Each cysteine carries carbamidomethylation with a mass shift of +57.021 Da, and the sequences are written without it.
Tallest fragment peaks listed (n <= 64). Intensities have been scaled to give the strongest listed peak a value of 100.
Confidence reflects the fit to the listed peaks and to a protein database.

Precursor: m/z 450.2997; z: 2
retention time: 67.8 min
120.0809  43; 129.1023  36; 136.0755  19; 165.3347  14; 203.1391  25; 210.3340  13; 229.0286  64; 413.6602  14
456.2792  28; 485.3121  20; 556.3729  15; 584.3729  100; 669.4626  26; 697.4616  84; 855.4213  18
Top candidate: KLTAAVLLA - 0.65 or KLDKVLAL - 0.20
Another sequence also explains some of the peaks.
Neutral mass: 898.585 Da
Annotated peaks, taking the likeliest candidate:
203.1391: y2
485.3121: b5
584.3729: b6
669.4626: a7
697.4616: b7

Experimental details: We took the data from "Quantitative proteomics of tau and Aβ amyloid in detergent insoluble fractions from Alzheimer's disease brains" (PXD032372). The sample comes from Homo sapiens. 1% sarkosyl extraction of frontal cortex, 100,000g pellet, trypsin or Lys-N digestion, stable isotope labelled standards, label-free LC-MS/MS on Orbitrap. Recorded for this sample: material: frontal cortex; clinical group: Alzheimer's disease. Digestion was done with Lys-N. Recorded with HCD fragmentation (instrument: Orbitrap Eclipse).